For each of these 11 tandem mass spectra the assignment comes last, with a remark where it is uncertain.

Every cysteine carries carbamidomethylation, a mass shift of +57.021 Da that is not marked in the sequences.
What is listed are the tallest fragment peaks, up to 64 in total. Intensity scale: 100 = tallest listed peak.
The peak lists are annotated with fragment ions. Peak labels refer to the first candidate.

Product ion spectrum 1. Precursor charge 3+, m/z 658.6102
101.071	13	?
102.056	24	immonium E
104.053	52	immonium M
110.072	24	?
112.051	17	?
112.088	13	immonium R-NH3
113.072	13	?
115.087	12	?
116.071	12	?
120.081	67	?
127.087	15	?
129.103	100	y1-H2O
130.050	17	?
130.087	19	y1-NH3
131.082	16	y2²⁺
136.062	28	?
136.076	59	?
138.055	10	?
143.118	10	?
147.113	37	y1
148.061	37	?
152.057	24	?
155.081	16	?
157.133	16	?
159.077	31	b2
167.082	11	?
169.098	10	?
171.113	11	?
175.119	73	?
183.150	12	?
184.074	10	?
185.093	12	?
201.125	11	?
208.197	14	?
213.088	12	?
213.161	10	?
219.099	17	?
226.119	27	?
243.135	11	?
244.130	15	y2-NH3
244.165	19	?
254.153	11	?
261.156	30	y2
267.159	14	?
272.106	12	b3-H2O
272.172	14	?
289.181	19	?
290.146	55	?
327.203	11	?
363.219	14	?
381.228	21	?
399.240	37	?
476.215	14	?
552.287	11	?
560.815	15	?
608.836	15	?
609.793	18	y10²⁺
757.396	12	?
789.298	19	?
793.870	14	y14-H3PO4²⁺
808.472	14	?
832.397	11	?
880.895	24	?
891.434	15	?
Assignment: TGMT(ph)GLDDADREELENK
Reliability: 90%
PTMs: phosphorylation on T4 | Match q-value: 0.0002 | Protein's organism: Neurospora crassa | Observed mass: 1972.809 Da | Order not shown by the fragments: T1-G2, M3-D7, D8-E15

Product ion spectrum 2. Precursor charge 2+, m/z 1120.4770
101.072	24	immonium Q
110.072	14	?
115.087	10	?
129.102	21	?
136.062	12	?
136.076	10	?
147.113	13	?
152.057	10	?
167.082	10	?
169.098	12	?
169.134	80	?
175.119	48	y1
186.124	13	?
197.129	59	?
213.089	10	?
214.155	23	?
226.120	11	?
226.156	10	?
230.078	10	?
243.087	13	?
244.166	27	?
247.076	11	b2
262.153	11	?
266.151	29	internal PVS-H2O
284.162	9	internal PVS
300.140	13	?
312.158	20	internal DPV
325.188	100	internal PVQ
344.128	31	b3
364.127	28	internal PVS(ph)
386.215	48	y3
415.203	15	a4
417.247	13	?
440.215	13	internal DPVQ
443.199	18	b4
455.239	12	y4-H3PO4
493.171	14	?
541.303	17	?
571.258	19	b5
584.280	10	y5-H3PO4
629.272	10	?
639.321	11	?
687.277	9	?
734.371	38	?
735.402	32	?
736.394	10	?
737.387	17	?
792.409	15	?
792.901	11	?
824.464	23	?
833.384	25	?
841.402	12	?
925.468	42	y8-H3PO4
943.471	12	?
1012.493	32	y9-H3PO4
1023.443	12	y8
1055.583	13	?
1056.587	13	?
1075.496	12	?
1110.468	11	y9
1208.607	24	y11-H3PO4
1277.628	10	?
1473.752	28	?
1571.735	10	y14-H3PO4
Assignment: MDPVQPVS(ph)PVSPLMES(ph)PNR
Reliability: 99%
PTMs: phosphorylation on S8 and phosphorylation on S16 | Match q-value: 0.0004 | Protein's organism: Neurospora crassa | Observed mass: 2238.939 Da | Order not shown by the fragments: M1-D2, P6-V10, P12-S16, P17-N18

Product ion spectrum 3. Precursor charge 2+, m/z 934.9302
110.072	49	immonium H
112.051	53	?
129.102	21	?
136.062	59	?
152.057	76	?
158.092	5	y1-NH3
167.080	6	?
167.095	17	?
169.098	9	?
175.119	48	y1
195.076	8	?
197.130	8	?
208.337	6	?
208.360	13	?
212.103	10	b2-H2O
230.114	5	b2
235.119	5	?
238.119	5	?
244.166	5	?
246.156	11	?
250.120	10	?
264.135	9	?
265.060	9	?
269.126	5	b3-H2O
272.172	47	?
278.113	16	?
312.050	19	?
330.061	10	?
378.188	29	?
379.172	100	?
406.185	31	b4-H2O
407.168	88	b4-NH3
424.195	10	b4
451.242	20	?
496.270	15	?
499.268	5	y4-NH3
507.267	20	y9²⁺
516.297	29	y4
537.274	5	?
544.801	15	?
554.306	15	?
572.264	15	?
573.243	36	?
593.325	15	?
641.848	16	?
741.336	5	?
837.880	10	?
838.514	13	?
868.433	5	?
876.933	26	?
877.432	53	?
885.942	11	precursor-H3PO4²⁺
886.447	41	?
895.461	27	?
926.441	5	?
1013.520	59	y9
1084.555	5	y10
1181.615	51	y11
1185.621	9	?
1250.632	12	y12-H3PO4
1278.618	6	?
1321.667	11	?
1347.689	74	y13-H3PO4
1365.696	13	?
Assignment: QTGHPS(ph)PAPSNAQPMIR
Reliability: 99%
PTMs: phosphorylation on S6 | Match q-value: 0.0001 | Protein's organism: Neurospora crassa | Observed mass: 1867.846 Da | Order not shown by the fragments: Q1-T2, G3-H4, P5-S6, P9-Q13, P14-I16

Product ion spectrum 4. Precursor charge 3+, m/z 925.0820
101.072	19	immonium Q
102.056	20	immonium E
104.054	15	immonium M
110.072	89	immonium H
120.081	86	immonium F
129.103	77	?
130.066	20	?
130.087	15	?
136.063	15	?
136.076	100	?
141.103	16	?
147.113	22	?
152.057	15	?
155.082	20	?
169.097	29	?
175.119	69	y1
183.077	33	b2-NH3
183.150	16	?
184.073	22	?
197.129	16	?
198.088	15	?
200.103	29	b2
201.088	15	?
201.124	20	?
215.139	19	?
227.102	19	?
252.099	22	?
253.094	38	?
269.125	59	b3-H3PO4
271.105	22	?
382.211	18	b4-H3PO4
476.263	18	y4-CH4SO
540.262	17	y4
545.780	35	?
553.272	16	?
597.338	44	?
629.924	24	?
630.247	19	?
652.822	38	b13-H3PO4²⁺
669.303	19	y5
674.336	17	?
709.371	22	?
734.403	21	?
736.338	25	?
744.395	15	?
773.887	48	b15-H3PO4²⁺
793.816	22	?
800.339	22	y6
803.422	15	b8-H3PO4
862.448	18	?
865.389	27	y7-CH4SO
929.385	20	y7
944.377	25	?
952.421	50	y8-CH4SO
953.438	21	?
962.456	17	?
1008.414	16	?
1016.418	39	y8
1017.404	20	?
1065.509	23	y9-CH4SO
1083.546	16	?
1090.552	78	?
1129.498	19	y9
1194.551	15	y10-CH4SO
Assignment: AQS(ph)LAGHRPSSTELEISEMEAM(ox)FR
Reliability: 90%
PTMs: phosphorylation on S3 and oxidation on M22 | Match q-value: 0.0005 | Protein's organism: Neurospora crassa | Observed mass: 2772.224 Da | Order not shown by the fragments: A1-Q2, S3-E15, A21-F23

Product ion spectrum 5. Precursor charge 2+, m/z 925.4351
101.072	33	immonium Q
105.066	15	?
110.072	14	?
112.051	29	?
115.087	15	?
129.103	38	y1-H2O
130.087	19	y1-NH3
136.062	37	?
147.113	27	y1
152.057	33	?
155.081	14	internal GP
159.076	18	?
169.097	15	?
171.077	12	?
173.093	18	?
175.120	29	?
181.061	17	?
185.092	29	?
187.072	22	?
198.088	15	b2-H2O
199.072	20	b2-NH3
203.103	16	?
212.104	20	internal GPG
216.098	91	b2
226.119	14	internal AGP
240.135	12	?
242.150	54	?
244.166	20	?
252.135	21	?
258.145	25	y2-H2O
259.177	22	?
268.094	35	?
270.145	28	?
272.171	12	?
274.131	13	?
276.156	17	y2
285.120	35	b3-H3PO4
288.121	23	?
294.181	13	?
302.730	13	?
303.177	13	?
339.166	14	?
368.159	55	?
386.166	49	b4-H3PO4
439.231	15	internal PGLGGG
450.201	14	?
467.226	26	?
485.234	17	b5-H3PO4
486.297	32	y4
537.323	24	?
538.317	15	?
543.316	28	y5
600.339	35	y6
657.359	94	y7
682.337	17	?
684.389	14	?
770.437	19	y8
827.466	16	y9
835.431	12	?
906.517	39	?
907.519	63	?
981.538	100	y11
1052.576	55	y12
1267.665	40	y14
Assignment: SQS(ph)TVSQAGPGLGGGPLEK
Reliability: 85%
Not ruled out: SQST(ph)VSQAGPGLGGGPLEK 10%
These differ only in where the modification sits.
PTMs: phosphorylation on S3 | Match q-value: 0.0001 | Protein's organism: Neurospora crassa | Observed mass: 1848.856 Da | Order not shown by the fragments: S1-Q2, S3-V5, S6-Q7, G9-P10, P16-L17

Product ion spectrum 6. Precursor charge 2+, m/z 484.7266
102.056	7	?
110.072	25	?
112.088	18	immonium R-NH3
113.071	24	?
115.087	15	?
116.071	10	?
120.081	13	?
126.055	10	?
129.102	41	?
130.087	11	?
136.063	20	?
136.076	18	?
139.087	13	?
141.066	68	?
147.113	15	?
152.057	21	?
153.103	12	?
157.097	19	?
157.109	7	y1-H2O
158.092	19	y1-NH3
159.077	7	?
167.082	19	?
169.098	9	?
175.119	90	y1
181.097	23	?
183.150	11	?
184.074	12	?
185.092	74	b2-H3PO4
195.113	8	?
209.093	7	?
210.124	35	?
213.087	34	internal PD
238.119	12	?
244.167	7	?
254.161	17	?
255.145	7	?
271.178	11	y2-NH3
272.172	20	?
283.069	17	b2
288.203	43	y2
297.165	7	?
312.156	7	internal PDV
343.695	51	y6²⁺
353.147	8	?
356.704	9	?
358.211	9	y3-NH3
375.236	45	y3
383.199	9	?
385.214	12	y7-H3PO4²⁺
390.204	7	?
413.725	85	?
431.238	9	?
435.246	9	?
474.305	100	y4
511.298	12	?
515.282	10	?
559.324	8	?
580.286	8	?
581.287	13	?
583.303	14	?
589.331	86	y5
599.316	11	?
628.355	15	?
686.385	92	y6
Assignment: TT(ph)PDVSIR
Reliability: 95%
PTMs: phosphorylation on T2 | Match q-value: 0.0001 | Protein's organism: Neurospora crassa | Observed mass: 967.439 Da | Order not shown by the fragments: T1-T2

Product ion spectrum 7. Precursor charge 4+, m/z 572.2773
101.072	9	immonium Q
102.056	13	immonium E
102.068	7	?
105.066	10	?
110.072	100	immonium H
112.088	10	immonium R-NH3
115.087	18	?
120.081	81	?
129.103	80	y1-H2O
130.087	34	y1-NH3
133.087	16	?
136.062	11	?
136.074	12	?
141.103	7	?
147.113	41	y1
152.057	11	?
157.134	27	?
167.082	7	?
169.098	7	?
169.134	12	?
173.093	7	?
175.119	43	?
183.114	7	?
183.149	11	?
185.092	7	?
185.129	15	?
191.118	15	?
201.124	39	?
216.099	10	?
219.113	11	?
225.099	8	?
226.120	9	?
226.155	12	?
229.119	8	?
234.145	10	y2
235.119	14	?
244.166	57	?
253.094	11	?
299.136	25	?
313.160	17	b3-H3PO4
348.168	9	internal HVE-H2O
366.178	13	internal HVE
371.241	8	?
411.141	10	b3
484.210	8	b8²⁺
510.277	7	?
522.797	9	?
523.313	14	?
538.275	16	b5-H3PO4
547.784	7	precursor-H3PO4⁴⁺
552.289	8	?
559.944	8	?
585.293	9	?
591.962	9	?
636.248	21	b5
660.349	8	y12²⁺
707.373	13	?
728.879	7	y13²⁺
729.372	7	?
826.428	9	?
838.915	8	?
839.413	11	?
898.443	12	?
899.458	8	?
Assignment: SRS(ph)PQPPHVEPDRTSTLSSK
Reliability: 55%
Not ruled out: S(ph)RSPQPPHVEPDRTSTLSSK 35%
These differ only in where the modification sits.
Protein's organism: Neurospora crassa | Observed mass: 2285.080 Da

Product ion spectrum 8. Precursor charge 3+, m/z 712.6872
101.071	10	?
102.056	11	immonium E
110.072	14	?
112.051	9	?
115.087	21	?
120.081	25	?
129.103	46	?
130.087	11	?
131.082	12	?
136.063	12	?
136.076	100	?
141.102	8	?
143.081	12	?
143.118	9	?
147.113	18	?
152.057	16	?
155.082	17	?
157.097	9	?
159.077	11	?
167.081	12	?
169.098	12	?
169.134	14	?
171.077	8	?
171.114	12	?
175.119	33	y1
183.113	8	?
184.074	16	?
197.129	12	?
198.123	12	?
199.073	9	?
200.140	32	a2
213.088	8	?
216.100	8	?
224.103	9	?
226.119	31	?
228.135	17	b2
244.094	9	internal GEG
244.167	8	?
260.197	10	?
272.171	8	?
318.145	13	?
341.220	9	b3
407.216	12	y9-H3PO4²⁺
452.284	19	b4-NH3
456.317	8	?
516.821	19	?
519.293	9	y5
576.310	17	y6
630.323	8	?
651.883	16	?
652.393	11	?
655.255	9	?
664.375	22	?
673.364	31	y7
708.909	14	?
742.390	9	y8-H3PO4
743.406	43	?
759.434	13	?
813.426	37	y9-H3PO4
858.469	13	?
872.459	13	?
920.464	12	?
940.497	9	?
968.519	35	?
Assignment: NLLKNEGEGLGVAS(ph)PGTTAAR with an M+1 precursor
Reliability: 85%
PTMs: phosphorylation on S14 | Observed mass: 2135.040 Da (M+1 peak) | Order not shown by the fragments: N1-L2, K4-S14, T17-A20

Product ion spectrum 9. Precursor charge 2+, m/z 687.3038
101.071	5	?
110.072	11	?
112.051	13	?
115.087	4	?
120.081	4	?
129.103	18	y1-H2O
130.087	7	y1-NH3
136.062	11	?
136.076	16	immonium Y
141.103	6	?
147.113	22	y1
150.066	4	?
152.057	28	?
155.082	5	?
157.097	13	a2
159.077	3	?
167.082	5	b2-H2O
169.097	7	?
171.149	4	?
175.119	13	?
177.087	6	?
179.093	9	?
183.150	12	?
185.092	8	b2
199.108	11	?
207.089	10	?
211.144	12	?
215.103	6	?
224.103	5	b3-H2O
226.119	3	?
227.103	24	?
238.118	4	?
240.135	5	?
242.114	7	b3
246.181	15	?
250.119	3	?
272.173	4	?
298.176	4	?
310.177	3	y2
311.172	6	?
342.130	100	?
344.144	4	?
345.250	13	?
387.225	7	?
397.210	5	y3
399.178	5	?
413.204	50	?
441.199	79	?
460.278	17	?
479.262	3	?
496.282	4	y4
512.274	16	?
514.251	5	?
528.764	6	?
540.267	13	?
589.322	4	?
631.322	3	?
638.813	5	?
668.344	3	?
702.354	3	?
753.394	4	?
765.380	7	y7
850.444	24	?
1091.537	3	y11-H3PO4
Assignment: SPGSLS(ph)PGDVSYK
Reliability: 70%
Not ruled out: SPGS(ph)LSPGDVSYK 15%
These differ only in where the modification sits.
Protein's organism: Neurospora crassa | Observed mass: 1372.593 Da

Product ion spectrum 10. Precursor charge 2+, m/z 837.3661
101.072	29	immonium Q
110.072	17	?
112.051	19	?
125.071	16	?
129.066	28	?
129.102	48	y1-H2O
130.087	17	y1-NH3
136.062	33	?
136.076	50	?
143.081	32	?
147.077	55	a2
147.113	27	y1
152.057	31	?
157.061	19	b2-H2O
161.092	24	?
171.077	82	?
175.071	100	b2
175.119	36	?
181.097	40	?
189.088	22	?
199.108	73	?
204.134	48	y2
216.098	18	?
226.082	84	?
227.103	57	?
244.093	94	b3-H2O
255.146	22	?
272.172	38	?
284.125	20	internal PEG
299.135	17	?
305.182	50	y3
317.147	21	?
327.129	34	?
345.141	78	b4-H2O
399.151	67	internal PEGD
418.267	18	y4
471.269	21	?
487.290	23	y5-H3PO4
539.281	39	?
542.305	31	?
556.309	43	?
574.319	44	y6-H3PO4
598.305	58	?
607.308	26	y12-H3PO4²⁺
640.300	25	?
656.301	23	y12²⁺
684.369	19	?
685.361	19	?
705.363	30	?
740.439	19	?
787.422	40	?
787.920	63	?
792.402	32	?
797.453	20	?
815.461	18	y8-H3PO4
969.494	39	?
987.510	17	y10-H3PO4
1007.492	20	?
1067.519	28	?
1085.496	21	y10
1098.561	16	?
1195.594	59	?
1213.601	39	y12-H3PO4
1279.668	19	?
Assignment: SSSTPEGDLQSS(ph)LTGK
Reliability: 80%
Not ruled out: SSSTPEGDLQS(ph)SLTGK 20%
These differ only in where the modification sits.
Protein's organism: Neurospora crassa | Observed mass: 1672.718 Da

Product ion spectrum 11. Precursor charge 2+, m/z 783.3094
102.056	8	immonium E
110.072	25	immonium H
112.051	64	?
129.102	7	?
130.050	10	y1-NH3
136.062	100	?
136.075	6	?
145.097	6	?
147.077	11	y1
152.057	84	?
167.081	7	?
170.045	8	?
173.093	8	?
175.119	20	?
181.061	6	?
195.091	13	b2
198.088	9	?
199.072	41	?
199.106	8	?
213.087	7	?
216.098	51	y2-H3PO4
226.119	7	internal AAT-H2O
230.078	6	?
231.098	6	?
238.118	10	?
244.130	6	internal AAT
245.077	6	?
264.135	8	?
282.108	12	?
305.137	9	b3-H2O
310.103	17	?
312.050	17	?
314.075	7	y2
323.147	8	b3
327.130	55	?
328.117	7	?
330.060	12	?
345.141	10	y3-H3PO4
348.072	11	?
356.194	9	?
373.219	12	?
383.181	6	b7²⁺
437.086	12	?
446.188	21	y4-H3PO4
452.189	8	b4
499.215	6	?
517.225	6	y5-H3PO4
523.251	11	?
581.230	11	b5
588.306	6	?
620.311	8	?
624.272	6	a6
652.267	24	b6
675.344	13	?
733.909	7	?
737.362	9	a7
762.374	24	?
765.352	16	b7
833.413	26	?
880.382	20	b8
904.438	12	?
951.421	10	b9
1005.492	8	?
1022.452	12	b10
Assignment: HGQEEAIDAATES(ph)Q
Reliability: 98%
PTMs: phosphorylation on S13 | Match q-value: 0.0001 | Protein's organism: Neurospora crassa | Observed mass: 1564.604 Da | Order not shown by the fragments: H1-G2, T11-E12

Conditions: The biological material was derived from Neurospora crassa. Proteins were cut into peptides with trypsin. MS/MS acquired on Q Exactive.